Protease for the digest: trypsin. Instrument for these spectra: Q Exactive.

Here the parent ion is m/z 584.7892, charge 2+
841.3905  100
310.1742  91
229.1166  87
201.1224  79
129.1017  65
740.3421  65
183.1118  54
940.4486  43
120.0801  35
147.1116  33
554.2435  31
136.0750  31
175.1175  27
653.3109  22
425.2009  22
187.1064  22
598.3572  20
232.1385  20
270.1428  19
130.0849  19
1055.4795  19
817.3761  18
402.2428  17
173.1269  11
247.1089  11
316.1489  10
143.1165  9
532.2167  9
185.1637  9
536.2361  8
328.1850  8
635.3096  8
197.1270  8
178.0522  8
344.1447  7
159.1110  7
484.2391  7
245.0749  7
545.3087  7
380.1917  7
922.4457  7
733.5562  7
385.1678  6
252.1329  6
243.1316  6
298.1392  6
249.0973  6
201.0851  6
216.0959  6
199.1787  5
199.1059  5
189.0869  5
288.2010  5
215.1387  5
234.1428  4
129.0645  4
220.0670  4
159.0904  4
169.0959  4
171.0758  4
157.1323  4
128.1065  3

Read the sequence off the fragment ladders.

The precursor is at m/z 584.7892, its charge is 2+, and its neutral mass is 1167.564 Da.

y ions in order from the C-terminus, measured from water plus a proton (19.018):
y1 147.1116: +128.0938 = K
y2 310.1742: +163.0626 = Y
y3 425.2009: +115.0267 = D
y4 554.2435: +129.0426 = E
y5 653.3109: +99.0674 = V
y6 740.3421: +87.0312 = S
y7 841.3905: +101.0484 = T
y8 940.4486: +99.0581 = V
y9 1055.4795: +115.0309 = D
Spacing between the final y ion and MH+: 113.09 = L/I

The b ions, taken from the N-terminus, build up from a proton (1.007):
b2 229.1166: +228.1093 = a gap (could be D + L/I, or E + V, or M + P, in either order)
b3 328.1850: +99.0684 = V

The peptide LDVTSVEDYK is the match, with a theoretical mass of 1167.566 Da. Note that the steps do not separate L from I.

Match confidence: 99%
Identified fragments: 129.1017: y1-H2O, 130.0849: y1-NH3, 136.0750: immonium Y, 147.1116: y1, 159.1110: int(SV-CO), 169.0959: int(SV-H2O), 171.0758: int(TS-H2O), 187.1064: int(SV), 189.0869: int(TS), 201.1224: a2, 229.1166: b2, 245.0749: int(ED), 298.1392: int(DVT-H2O), 310.1742: y2, 316.1489: int(DVT), 328.1850: b3, 344.1447: int(VED), 425.2009: y3, 536.2361: y4-H2O, 554.2435: y4, 653.3109: y5, 740.3421: y6, 841.3905: y7, 922.4457: y8-H2O, 940.4486: y8, 1055.4795: y9